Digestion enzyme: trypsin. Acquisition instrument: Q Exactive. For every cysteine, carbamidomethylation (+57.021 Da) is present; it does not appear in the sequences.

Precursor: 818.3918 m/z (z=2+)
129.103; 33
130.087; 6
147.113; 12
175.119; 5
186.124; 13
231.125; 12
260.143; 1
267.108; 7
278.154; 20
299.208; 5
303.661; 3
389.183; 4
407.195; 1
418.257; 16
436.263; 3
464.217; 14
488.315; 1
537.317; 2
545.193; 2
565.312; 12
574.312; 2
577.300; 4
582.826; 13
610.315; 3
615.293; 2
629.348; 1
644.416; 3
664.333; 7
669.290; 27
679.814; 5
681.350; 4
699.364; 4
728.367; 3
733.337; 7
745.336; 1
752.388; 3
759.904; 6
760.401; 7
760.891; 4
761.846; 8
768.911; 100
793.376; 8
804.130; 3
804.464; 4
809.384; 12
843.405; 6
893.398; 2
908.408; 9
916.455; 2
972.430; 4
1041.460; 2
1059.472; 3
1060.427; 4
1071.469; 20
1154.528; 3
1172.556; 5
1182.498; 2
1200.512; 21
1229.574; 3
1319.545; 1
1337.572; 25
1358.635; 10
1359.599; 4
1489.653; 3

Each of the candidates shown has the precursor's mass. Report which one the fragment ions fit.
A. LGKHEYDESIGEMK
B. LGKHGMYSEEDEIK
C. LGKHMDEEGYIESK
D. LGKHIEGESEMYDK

The answer is LGKHEYDESIGEMK, option A. Match counts for b and y ions: 28 for A, 10 for B, 10 for C and 10 for D.

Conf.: firm
Labelled peaks:
- 129.103: y1-H2O
- 130.087: y1-NH3
- 147.113: y1
- 186.124: GK internal
- 260.143: y2-H2O
- 267.108: HE internal
- 278.154: y2
- 299.208: b3
- 389.183: y3-H2O
- 407.195: y3
- 418.257: b4-H2O
- 436.263: b4
- 464.217: y4
- 537.317: a5
- 565.312: b5
- 577.300: y5
- 615.293: b11^2
- 664.333: y6
- 669.290: y11^2
- 679.814: b12^2
- 728.367: b6
- 733.337: y12^2
- 745.336: b13^2
- 761.846: y13^2
- 793.376: y7
- 809.384: prec-H2O^2
- 843.405: b7
- 908.408: y8
- 972.430: b8
- 1041.460: b9-H2O
- 1059.472: b9
- 1071.469: y9
- 1154.528: b10-H2O
- 1172.556: b10
- 1182.498: y10-H2O
- 1200.512: y10
- 1229.574: b11
- 1319.545: y11-H2O
- 1337.572: y11
- 1358.635: b12
- 1489.653: b13